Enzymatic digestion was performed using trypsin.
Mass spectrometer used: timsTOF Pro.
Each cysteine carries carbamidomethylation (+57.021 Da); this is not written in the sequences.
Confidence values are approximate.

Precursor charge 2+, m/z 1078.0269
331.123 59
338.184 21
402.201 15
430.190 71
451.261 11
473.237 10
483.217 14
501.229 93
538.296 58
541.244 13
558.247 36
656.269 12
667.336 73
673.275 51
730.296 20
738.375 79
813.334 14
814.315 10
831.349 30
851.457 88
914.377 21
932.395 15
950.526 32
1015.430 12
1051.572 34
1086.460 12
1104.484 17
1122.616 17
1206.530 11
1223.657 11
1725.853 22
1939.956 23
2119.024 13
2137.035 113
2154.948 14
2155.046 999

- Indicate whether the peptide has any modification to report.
  No, none to report.

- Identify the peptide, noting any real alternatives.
  TNDVAGDGTTTATVLAESIYR
Conf.: 0.99

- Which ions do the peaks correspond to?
  b3 331.12
y2 338.18
b4 430.19
y3 451.26
b5-H2O 483.22
b5 501.23
y4 538.30
b6 558.25
y5 667.34
b7 673.28
b8 730.30
y6 738.38
b9-H2O 813.33
b9-NH3 814.32
b9 831.35
y7 851.46
b10-H2O 914.38
b10 932.40
y8 950.53
b11-H2O 1015.43
y9 1051.57
b12-H2O 1086.46
b12 1104.48
y10 1122.62
y11 1223.66
y17 1725.85
y19 1939.96
precursor 2155.05